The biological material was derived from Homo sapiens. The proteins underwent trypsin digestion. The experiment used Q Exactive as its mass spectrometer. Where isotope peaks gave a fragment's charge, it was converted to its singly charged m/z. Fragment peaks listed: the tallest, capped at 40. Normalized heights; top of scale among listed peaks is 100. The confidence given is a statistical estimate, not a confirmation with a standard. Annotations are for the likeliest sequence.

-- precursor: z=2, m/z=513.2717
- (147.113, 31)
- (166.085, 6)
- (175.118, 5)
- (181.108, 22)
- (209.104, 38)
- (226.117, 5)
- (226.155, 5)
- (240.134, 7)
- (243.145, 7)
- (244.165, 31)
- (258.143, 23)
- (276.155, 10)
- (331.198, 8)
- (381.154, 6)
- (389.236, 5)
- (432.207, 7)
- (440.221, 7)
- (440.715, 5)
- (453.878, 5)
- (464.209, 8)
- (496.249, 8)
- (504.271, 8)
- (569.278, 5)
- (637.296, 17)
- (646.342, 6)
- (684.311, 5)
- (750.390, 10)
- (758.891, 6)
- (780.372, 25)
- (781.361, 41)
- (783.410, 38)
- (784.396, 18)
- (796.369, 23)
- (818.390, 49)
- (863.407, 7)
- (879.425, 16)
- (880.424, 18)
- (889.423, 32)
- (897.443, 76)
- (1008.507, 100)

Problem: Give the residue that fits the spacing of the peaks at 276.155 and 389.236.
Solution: Gap 113.081: leucine or isoleucine (L/I), residue mass 113.084.

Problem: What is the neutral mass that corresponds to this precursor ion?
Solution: 1024.529 Da = 2 × (m/z − 1.00728).

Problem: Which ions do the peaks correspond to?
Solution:
y1 147.11
b2-NH3 226.12
b2 243.15
y2-H2O 258.14
y2 276.16
internal NHE 381.15
y3 389.24
b7^2+ 440.22
y7-NH3^2+ 440.72
precursor-H2O^2+ 504.27
b5 637.30
y5 646.34
b6 750.39
y6 783.41
b7 879.43
y7-NH3 880.42
y7 897.44

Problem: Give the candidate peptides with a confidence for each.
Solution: KNHEQLEK (confident)

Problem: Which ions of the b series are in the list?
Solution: b2, b5, b6 and b7.

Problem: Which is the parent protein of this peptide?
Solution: Pericentriolar material 1 protein (PCM1, Q15154), residues 1350 to 1357.

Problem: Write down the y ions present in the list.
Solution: y1, y2, y3, y5, y6 and y7.

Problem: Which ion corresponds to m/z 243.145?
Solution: The peak at m/z 243.145 belongs to b2, i.e. the first 2 residues (KN), charge 1+.